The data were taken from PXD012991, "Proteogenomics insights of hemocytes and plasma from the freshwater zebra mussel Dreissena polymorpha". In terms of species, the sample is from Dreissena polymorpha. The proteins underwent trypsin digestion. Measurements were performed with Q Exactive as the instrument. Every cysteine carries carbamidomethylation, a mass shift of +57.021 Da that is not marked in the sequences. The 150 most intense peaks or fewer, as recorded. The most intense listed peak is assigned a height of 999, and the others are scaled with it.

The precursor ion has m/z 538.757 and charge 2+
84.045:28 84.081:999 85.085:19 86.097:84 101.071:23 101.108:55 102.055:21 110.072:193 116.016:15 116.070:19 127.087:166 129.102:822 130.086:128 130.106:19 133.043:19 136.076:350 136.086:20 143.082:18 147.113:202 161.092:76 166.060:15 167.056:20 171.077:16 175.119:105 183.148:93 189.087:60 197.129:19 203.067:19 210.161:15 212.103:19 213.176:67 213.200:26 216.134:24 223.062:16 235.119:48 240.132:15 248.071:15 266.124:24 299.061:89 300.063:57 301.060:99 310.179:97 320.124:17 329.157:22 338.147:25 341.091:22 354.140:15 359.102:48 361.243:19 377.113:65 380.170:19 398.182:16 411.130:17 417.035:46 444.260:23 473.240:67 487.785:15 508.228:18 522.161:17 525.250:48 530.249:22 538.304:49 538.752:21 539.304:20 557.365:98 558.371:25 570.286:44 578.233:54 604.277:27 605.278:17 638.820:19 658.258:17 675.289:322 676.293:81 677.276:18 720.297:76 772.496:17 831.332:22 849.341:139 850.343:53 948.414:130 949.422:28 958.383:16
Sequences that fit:
1. KVESCYYK (prob. 99%)
Molecular formula: C48H73N11O15S; Calculated mass: 1075.5008 Da; Intensity explained: 57%; Bond coverage: 6 of 7; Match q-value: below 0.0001; From protein: Eukaryotic translation initiation factor 3 subunit C (DPMN_006469, A0A9D4MRZ6); Location: 535-542; Order not shown by the fragments: S4-C5
Fragment assignments: 147.113 (y1), 310.179 (y2), 473.240 (y3), 720.297 (y5), 849.341 (y6), 948.414 (y7), 604.277 (b5), 129.102 (y1-H2O), 130.086 (y1-NH3), 831.332 (y6-H2O), 210.161 (b2-H2O), 101.108 (a1), 530.249 (p-NH3(2+)), 359.102 (internal ESC-H2O), 377.113 (internal ESC), 84.045 (immonium E-H2O), 84.081 (immonium K-NH3), 102.055 (immonium E), 133.043 (immonium C(cam)), 136.076 (immonium Y), 85.085 (immonium K-NH3 13C), 130.106 (y1-H2O 13C), 605.278 (b5 13C), 850.343 (y6 13C), 949.422 (y7 13C)